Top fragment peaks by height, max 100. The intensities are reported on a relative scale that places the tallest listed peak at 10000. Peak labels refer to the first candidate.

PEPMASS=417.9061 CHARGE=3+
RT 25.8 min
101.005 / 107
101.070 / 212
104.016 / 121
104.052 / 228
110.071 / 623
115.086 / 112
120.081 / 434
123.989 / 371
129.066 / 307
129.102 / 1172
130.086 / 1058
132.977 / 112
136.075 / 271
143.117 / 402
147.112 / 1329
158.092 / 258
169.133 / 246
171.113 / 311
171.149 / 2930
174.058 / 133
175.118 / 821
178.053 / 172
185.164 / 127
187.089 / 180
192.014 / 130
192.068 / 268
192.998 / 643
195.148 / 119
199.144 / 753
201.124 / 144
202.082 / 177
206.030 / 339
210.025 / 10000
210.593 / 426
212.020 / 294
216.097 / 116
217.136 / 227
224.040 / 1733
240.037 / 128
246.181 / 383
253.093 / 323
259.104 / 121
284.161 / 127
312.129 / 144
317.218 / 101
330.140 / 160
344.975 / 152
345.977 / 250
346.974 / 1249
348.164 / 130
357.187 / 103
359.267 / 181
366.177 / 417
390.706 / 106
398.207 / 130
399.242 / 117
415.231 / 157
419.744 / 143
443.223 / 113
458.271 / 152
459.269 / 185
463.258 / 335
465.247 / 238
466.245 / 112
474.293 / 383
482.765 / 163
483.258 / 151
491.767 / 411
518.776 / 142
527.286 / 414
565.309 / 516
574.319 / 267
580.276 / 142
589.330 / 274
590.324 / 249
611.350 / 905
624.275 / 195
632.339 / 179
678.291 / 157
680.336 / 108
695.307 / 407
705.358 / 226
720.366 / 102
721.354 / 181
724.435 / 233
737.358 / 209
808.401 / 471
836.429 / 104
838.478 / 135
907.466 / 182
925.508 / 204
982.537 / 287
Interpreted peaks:
m/z 110.07: Imm-H
m/z 129.10: y1-H2O
m/z 130.09: y1-NH3
m/z 147.11: y1
m/z 171.15: a2
m/z 199.14: b2
m/z 216.10: AGS internal
m/z 246.18: y2
m/z 259.10: GSN internal
m/z 330.14: AGSN internal
m/z 359.27: y3
m/z 366.18: IHD internal
m/z 419.74: y7^2
m/z 463.26: y8^2
m/z 465.25: HDIV internal
m/z 474.29: y4
m/z 482.77: y9-H2O^2
m/z 483.26: y9-NH3^2
m/z 491.77: y9^2
m/z 518.78: y10-NH3^2
m/z 527.29: y10^2
m/z 611.35: y5
m/z 724.44: y6
m/z 838.48: y7
m/z 925.51: y8
m/z 982.54: y9
Top candidate: VVAGSNIHDIVK
How sure: 99%
Alternatives: -
Molecular formula: C55H94N16O17
Precursor error: -1.4 ppm
Bonds covered: 10 of 11
Order not shown by the fragments: none

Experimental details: The sample was digested using trypsin. Measured on Q Exactive HF.